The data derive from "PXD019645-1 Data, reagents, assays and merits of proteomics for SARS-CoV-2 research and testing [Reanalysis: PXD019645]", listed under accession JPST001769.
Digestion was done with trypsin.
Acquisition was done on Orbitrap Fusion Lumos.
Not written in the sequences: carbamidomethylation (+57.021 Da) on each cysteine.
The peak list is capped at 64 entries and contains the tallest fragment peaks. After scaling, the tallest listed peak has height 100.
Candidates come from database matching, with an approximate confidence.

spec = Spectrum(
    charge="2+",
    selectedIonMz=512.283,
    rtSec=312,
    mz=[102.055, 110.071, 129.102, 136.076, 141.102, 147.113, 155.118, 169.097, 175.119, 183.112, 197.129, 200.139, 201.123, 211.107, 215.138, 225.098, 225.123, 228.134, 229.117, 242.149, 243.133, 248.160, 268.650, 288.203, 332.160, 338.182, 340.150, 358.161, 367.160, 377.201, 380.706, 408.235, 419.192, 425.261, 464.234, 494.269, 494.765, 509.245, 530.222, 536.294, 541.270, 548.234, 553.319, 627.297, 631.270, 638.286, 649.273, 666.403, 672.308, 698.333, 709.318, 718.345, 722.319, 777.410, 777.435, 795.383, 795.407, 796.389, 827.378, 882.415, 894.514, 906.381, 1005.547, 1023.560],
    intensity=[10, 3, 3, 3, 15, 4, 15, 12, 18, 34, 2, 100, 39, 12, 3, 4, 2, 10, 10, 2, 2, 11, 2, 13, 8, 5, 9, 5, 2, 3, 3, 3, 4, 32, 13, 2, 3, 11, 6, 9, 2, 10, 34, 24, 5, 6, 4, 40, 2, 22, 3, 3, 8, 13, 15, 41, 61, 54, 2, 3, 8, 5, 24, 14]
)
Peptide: EVELQHIR (0.90) or EVELQHLR (0.10)
The sequence fits with Ile and with Leu.
PTMs: none | Molecular formula: C44H74N14O14 | Cleavages seen: 7 of 7 | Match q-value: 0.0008
Fragment annotation, assuming the first: 666.403: y5 | 201.123: a2 | 553.319: y4 | 425.261: y3 | 175.119: y1 | 777.435: y6-H2O | 1023.560: parent | 288.203: y2 | 211.107: b2-H2O | 102.055: a1 | 229.117: b2 | 536.294: y4-NH3 | 340.150: b3-H2O | 894.514: y7 | 358.161: b3 | 718.345: b6-H2O | 110.071: imm(H) | 408.235: y3-NH3 | 268.650: y4-NH3++